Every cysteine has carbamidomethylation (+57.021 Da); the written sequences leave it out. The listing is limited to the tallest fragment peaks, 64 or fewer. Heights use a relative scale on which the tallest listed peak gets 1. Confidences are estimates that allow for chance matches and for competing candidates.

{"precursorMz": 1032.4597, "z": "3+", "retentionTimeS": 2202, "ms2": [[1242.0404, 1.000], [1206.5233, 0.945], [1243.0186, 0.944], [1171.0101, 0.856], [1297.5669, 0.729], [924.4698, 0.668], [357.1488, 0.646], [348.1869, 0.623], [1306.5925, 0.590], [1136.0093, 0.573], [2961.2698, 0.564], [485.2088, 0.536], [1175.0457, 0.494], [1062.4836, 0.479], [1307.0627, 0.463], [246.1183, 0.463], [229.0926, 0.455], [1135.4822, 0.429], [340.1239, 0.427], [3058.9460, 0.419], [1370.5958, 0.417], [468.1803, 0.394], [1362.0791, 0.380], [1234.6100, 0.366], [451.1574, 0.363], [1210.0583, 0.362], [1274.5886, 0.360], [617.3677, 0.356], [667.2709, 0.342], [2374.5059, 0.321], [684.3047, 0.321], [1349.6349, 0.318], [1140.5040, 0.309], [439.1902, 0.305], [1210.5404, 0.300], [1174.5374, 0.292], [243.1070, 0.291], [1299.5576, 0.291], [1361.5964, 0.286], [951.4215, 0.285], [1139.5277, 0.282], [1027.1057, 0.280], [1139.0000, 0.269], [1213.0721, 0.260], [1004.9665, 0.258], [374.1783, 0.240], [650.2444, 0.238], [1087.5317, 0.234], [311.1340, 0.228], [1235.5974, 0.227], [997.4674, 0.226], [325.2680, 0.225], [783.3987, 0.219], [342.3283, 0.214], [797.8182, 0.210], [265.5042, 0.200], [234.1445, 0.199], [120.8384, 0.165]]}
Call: GGNQQQAAAM(+15.99)DQEDASKDFYGSYGLVNSK, probability 99%
Calculated mass: 3094.3574 Da | Mass error: -0.0 ppm | Matched intensity: 50% | Backbone bonds with an ion: 14 of 28 | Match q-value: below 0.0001 | Neutral mass: 3094.357 Da
Assigned peaks: b3 at 229.0926 | y2 at 234.1445 | int(NQ) at 243.1070 | b4-17 at 340.1239 | y3 at 348.1869 | b4 at 357.1488 | b5-17 at 468.1803 | b5 at 485.2088 | y6 at 617.3677 | b7-17 at 667.2709 | b7 at 684.3047 | y9 at 924.4698 | y10 at 1087.5317 | y20^2+ at 1135.4822 | y21^2+ at 1171.0101 | y22-64^2+ at 1174.5374 | y22-64^2+ M+1 at 1175.0457 | y22^2+ at 1206.5233 | y23-64^2+ at 1210.0583 | y11 at 1234.6100 | y23^2+ at 1242.0404 | y24-17^2+ at 1297.5669 | y12 at 1349.6349 | y25-17^2+ at 1361.5964

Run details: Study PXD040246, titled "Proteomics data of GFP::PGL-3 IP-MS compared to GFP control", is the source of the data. Organism(s): Caenorhabditis elegans. Experimental condition: material: embryos; treatment: heat stress (26 °C); extract: GFP-Trap immunoprecipitation. Digest: trypsin. Fragmentation: HCD; instrument: Orbitrap Exploris 480.